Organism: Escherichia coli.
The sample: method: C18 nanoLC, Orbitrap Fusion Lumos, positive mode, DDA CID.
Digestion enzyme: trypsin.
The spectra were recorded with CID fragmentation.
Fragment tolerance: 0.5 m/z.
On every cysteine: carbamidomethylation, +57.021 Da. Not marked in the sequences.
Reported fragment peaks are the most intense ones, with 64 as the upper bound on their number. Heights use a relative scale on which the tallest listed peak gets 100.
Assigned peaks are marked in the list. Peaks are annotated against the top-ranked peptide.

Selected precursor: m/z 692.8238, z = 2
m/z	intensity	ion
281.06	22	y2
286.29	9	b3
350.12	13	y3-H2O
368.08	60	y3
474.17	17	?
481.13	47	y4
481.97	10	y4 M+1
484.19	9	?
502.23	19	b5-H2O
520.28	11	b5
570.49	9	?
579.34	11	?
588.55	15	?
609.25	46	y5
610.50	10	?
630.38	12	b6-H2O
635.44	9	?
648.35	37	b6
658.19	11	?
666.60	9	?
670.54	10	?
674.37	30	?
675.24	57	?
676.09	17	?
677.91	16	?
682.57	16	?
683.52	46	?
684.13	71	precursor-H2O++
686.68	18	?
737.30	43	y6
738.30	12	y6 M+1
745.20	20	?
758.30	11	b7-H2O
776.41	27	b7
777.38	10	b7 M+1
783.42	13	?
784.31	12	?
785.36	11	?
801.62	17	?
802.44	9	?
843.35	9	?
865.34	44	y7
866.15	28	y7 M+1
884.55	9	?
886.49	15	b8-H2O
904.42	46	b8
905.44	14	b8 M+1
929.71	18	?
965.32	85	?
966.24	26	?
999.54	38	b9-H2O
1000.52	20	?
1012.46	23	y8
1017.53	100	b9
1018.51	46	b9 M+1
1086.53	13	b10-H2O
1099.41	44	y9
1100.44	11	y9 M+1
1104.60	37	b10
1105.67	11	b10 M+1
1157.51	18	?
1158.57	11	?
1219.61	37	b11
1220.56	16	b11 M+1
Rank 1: TIASFQQQLSDM[+15.9949] (99%)
Formula: C58H93N15O22S
Calculated monoisotopic mass: 1383.6340 Da
Bonds covered: 9 of 11
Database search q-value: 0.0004
Specificity: one end was not made by the enzyme
Residues whose order the peaks leave open: T1-A3